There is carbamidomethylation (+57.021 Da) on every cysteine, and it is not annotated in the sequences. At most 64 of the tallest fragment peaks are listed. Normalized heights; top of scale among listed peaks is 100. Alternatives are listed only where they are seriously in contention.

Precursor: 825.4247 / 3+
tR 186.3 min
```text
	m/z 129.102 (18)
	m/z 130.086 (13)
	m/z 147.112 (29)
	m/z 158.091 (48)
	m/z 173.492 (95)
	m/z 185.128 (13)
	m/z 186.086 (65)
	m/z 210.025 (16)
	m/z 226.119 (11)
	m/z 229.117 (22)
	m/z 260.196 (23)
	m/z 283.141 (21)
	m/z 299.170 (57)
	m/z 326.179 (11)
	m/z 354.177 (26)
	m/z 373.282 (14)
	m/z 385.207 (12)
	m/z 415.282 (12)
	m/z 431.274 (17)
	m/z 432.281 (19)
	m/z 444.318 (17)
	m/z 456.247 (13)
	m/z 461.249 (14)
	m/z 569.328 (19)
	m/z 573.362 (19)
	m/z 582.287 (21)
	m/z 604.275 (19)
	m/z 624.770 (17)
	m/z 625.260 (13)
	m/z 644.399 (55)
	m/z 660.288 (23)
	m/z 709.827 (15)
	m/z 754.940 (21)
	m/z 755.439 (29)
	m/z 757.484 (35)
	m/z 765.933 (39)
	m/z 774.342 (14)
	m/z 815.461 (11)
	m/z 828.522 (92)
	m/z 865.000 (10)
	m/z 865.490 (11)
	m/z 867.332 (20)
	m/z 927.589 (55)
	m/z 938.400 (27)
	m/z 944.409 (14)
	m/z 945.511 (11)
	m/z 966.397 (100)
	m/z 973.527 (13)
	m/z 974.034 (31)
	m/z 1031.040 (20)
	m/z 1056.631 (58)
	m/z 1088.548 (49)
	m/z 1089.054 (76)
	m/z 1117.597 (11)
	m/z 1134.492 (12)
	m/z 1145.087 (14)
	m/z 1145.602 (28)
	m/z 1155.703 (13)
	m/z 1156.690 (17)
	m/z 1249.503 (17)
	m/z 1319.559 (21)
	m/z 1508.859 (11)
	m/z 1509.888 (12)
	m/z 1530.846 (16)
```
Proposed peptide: not identified
Neutral mass: 2473.252 Da

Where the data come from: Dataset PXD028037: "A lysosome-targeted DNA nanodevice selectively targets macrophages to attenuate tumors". Sample species: Mus musculus. Cells lysed in 4% sodium deoxycholate, reduced with DTT, alkylated with iodoacetamide, trypsin digested overnight, SDC removed by TFA precipitation, desalted on Oasis HLB µElution plate; LC-MS/MS on Orbitrap Fusion Lumos. Enzyme used for proteolysis: trypsin. Spectra were recorded on Orbitrap Fusion Lumos using HCD fragmentation.